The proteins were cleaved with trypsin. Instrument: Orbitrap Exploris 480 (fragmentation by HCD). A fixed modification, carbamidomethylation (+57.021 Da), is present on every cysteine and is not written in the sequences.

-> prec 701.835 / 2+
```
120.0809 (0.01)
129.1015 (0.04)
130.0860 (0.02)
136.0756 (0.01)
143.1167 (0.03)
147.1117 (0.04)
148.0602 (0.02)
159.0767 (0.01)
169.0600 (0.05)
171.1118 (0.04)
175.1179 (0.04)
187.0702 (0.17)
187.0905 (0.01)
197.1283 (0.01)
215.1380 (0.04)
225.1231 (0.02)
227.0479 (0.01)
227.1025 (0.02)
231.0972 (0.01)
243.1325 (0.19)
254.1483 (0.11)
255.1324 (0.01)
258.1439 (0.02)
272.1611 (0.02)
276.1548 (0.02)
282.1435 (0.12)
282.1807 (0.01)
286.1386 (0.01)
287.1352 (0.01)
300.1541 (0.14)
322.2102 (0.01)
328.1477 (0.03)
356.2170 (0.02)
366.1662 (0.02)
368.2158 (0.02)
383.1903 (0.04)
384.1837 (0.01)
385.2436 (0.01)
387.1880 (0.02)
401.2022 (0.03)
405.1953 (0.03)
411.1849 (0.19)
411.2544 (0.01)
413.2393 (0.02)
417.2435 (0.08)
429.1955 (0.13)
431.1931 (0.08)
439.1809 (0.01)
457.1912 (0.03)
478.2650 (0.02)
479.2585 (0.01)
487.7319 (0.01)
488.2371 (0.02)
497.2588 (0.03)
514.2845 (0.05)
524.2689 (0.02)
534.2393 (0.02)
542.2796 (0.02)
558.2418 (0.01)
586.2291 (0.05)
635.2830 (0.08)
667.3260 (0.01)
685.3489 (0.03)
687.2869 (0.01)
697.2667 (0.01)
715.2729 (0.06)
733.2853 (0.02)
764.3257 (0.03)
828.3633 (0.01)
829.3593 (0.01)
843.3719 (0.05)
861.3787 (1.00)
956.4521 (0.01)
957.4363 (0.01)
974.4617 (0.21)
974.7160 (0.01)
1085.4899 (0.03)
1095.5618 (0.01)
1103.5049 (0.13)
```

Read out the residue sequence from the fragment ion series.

The precursor at m/z 701.835, charge 2+, has a neutral mass of 1401.655 Da.

Stepping through the y ions from the C-terminus, beginning from water plus a proton (19.018):
y1 147.1117: +128.0939 = K
y2 276.1548: +129.0431 = E
y3 405.1953: +129.0405 = E
y4 534.2393: +129.0440 = E
y5 635.2830: +101.0437 = T
y6 764.3257: +129.0427 = E
y7 861.3787: +97.0530 = P
y8 974.4617: +113.0830 = L/I
y9 1103.5049: +129.0432 = E
From the last y ion to the intact peptide (MH+): 299.16 = a gap consistent with L/I + W

The b series goes from the N-terminus, and its starting value is a proton (1.007):
b(n) 187.0702: +186.0629 = a gap consistent with W, or A + D, or E + G
b(n) 300.1541: +113.0839 = L/I
b(n) 429.1955: +129.0414 = E
b(n) 542.2796: +113.0841 = L/I

Result: {186.0629}LELPETEEEK, incomplete where a mass is shown. Read L as L or I.

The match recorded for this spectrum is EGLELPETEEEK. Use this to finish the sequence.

186.0629 = EG (calculated 186.064)
The peptide's calculated mass is 1401.651 Da.

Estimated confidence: 99%
Labelled peaks: {"y7": 861.3787, "y8": 974.4617, "int LE": 243.1325, "b4-H2O": 411.1849, "b2": 187.0702, "b3": 300.1541, "y9": 1103.5049, "b4": 429.1955, "b3-H2O": 282.1435, "y7(2+)": 431.1931, "y5": 635.2830, "int PETEEE": 715.2729, "a5": 514.2845, "int PETEE": 586.2291, "b2-H2O": 169.0600, "y7-H2O": 843.3719, "y1-H2O": 129.1015, "y1": 147.1117, "int GL": 171.1118, "int LE-CO": 215.1380, "y6": 764.3257, "y9-H2O": 1085.4899, "y3": 405.1953, "a4": 401.2022, "int GL-CO": 143.1167, "int PETE": 457.1912, "int PET": 328.1477, "int LEL": 356.2170, "y2": 276.1548, "y4": 534.2393, "y3-H2O": 387.1880, "a3": 272.1611, "b5": 542.2796, "int LE-H2O": 225.1231, "y2-H2O": 258.1439, "int PE": 227.1025, "int GLEL": 413.2393, "b5-H2O": 524.2689, "y1-NH3": 130.0860, "a2": 159.0767, "y8-H2O": 956.4521, "int ET": 231.0972, "y8(2+)": 487.7319, "y8-NH3": 957.4363}